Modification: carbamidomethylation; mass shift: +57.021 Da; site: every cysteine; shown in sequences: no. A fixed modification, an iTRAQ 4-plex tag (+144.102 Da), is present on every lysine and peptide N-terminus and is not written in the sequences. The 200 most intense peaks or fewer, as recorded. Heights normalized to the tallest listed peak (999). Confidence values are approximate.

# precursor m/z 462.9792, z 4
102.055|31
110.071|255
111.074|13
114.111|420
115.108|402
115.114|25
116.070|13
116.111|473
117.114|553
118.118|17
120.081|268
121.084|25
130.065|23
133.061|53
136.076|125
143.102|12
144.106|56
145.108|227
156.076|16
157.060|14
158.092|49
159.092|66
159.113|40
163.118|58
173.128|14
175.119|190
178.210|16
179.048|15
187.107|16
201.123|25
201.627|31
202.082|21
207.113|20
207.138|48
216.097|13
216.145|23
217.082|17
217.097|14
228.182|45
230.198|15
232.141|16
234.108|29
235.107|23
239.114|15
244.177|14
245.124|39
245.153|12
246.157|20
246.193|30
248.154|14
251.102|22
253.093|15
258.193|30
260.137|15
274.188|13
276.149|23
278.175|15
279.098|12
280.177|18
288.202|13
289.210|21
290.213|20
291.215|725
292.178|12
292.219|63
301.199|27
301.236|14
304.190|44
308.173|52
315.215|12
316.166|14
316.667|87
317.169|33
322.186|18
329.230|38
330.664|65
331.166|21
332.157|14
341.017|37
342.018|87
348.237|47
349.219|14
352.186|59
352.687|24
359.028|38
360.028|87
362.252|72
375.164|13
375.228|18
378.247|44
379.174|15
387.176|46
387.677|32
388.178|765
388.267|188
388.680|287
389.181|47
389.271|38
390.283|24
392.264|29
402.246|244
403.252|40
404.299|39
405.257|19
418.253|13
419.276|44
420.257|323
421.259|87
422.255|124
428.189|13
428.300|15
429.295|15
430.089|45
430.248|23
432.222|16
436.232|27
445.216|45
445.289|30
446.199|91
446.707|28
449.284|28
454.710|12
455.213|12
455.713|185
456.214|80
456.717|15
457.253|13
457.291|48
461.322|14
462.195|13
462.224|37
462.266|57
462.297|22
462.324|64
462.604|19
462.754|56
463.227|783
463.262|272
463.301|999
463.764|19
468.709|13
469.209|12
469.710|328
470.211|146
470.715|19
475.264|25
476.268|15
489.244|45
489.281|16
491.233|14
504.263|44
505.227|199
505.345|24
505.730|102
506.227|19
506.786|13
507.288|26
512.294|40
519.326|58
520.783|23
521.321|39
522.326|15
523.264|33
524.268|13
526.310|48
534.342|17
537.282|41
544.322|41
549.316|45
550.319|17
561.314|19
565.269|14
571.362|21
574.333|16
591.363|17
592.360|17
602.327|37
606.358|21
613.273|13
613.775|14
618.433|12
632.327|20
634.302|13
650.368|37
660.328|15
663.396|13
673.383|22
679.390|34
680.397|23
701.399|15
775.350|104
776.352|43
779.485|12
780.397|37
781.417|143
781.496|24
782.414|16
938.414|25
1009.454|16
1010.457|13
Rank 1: YQSHDYAFSSVEK
Probability: 99%
Also possible: none found
PTMs: only the fixed ones; Theoretical neutral mass: 1847.8934 Da; Mass error: -3.1 ppm; Share of listed intensity explained: 51%; Cleavages seen: 11 of 12; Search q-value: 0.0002; Source protein: Prenylcysteine oxidase 1 (Pcyox1, Q9CQF9); Protein positions: 169-181; Organism: Mus musculus
Assignments: 291.215 is y_1, 420.257 is y_2, 519.326 is y_3, 606.358 is y_4, 308.173 is b_1, 436.232 is b_2, 523.264 is b_3, 660.328 is b_4, 330.664 is b_4(2+), 775.350 is b_5, 388.178 is b_5(2+), 938.414 is b_6, 469.710 is b_6(2+), 1009.454 is b_7, 505.227 is b_7(2+), 274.188 is y_1-NH3, 402.246 is y_2-H2O, 201.627 is y_2-H2O(2+), 379.174 is b_5-H2O(2+), 613.273 is b_9-H2O(2+), 280.177 is a_1, 632.327 is a_4, 159.113 is SV-CO internal, 187.107 is SV internal, 207.113 is YA-CO internal, 216.097 is QS internal, 235.107 is YA internal, 251.102 is DY-CO internal, 253.093 is HD internal, 279.098 is DY internal, 469.209 is YAFS internal, 102.055 is E immonium, 110.071 is H immonium, 120.081 is F immonium, 136.076 is Y immonium, 145.108 is whole tag, 114.111 is reporter ion, 115.108 is reporter ion, 115.114 is reporter ion, 116.111 is reporter ion, 117.114 is reporter ion, 111.074 is H immonium isotope, 118.118 is reporter ion isotope, 121.084 is F immonium isotope, 292.219 is y_1 isotope, 331.166 is b_4(2+) isotope, 388.680 is b_5(2+) isotope, 389.181 is b_5(2+) 2nd isotope, 403.252 is y_2-H2O isotope, 421.259 is y_2 isotope, 470.211 is b_6(2+) isotope, 470.715 is b_6(2+) 2nd isotope, 505.730 is b_7(2+) isotope, 506.227 is b_7(2+) 2nd isotope, 524.268 is b_3 isotope, 613.775 is b_9-H2O(2+) isotope, 776.352 is b_5 isotope, 1010.457 is b_7 isotope

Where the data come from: The sample is from Mus musculus. Experimental condition: material: sperm; itraq mix: Cmtm4 knockout and wild type. Peptides were generated by digestion with trypsin. Data were collected on Q Exactive.